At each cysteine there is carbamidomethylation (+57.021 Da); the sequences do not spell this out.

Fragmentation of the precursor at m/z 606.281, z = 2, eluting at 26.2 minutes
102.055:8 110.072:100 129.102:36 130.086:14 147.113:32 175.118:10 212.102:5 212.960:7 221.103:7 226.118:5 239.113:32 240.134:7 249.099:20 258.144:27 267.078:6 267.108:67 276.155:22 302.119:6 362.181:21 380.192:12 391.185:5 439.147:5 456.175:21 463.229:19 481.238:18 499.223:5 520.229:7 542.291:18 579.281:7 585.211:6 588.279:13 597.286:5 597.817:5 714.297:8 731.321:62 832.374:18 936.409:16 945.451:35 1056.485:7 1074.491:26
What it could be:
- HELTPNEDEK	very strong, 99%
Molecular formula: C50H78N14O21
Theoretical neutral mass: 1210.5466 Da
Matched intensity: 87%
Backbone bonds with an ion: 8 of 9
Order not fixed by the main ion series: P5-N6
Assigned peaks: {"y1": 147.113, "y2": 276.155, "y3": 391.185, "y4": 520.229, "y6": 731.321, "y7": 832.374, "y8": 945.451, "y9": 1074.491, "b2": 267.108, "b3": 380.192, "b4": 481.238, "b8": 936.409, "y1-H2O": 129.102, "y1-NH3": 130.086, "y2-H2O": 258.144, "y6-NH3": 714.297, "y9-H2O": 1056.485, "b2-H2O": 249.099, "b3-H2O": 362.181, "b4-H2O": 463.229, "a2": 239.113, "p-H2O++": 597.286, "PN internal": 212.102, "PNED internal": 456.175, "PNEDE internal": 585.211, "immonium E": 102.055, "immonium H": 110.072}

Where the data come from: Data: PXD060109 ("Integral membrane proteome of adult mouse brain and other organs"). Source organism: Mus musculus. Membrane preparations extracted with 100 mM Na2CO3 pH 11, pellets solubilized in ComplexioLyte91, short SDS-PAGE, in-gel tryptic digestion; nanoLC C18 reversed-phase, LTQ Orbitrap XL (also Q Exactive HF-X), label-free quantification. Sample details: genotype: wild type; material: kidney; extract: integral membrane fraction (carbonate-extracted); time: adult. Protein cleavage by trypsin.